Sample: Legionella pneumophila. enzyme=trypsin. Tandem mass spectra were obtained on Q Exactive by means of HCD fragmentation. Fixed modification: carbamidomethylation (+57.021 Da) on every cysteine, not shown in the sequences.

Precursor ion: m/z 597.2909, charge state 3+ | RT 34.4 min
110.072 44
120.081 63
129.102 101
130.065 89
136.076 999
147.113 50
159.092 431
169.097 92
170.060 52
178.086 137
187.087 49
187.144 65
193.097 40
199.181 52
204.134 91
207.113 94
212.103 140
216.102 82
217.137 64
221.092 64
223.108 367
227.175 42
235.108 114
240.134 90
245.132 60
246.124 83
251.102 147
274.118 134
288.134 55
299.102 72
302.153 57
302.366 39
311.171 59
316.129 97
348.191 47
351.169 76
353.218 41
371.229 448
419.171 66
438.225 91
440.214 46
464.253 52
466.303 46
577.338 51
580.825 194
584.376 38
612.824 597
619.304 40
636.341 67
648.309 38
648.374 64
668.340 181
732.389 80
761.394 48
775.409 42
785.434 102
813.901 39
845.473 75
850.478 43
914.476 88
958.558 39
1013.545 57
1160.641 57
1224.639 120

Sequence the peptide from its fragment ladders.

The 3+ precursor ion, m/z 597.2909, has neutral mass 1788.851 Da.

y series | from C-terminus | start H2O + H+ (19.018):
y1 147.113: +128.095 = K
y2 204.134: +57.021 = G
y3 351.169: +147.035 = M(+15.99)
y4 464.253: +113.084 = L/I
y5 577.338: +113.085 = L/I
y6 648.374: +71.036 = A
y7 785.434: +137.060 = H
y8 914.476: +129.042 = E
y9 1013.545: +99.069 = V
y11 1224.639: +211.094 = tentatively N + P, order unknown
From the last y ion to the whole peptide (MH+): 565.22 = a stretch of undetermined residues

Sequence with mass gaps: {565.22}{211.094}VEHALLM[+15.9949]GK. Any L could be I.

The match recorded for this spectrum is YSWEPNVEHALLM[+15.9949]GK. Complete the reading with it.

565.22: YSWE, 565.217 by calculation
211.094: PN, 211.096 by calculation
The peptide's calculated mass is 1788.851 Da.

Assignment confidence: 99%
Ion assignments:
  110.072 immonium H
  129.102 y(1)-H2O
  136.076 immonium Y
  147.113 y(1)
  159.092 immonium W
  199.181 int(LL-CO)
  204.134 y(2)
  212.103 int(PN)
  223.108 a(2)
  227.175 int(LL)
  246.124 int(SW-CO)
  251.102 b(2)
  274.118 int(SW)
  288.134 int(WE-CO)
  311.171 int(PNV)
  316.129 int(WE)
  351.169 y(3)
  419.171 b(3)-H2O
  440.214 int(EPNV)
  464.253 y(4)
  577.338 y(5)
  580.825 y(11)-CH4SO^2
  584.376 y(6)-CH4SO
  612.824 y(11)^2
  648.309 int(PNVEHA)
  648.374 y(6)
  668.340 y(12)-H2O^2
  785.434 y(7)
  813.901 y(14)^2
  850.478 y(8)-CH4SO
  914.476 y(8)
  1013.545 y(9)
  1160.641 y(11)-CH4SO
  1224.639 y(11)